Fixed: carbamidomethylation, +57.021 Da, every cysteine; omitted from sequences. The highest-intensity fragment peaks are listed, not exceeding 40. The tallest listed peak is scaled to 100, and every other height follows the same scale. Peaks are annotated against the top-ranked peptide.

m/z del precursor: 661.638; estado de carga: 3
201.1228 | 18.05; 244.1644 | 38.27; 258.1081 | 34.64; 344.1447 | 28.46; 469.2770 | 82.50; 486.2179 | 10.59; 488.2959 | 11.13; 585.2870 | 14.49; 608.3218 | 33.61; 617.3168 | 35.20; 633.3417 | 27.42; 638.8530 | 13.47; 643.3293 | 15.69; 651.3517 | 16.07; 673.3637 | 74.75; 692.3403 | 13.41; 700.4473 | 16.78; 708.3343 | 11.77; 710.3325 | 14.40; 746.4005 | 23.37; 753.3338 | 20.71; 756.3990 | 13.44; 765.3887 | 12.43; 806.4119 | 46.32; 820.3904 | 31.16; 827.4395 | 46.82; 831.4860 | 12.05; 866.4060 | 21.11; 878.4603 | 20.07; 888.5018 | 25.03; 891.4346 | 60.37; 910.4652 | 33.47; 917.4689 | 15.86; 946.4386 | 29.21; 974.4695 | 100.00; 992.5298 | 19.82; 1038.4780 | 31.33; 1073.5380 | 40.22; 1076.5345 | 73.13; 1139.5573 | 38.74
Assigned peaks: 244.1644 [y2], 469.2770 [y4], 673.3637 [y6], 820.3904 [y7], 891.4346 [y8], 1038.4780 [y9], 258.1081 [b3], 486.2179 [b5], 585.2870 [b6], 756.3990 [y7-CH4SO], 827.4395 [y8-CH4SO], 974.4695 [y9-CH4SO], 1073.5380 [y10-CH4SO], 344.1447 [internal DLD]
Ranking:
  AADLDVCTVM[+15.9949]AM[+15.9949]GFPQPK (0.99)
Elemental formula: C84H135N21O28S3 | Matched intensity: 50% | Measured neutral mass: 1981.892 Da | Stretches of unproven order: A1-D3, L4-D5, C7-V9, G13-F14, P15-Q16, P17-K18
Further peaks fit a co-eluting peptide: ENNLKEIEGGNVLESQGMLVANRK, 4+, precursor 661.34. Ions: 488.2959 [y4], 700.4473 [y6], 831.4860 [y7], 888.5018 [y8]

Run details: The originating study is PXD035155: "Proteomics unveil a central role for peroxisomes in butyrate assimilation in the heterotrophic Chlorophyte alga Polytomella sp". Organism of origin: Polytomella sp. SAG 198.80. Conditions of this sample: strain: SAG 198.80; material: cells; medium: HBP medium with butyrate (1 gC/L); time: exponential growth phase. For digestion, trypsin was used. The instrument used was Q Exactive HF.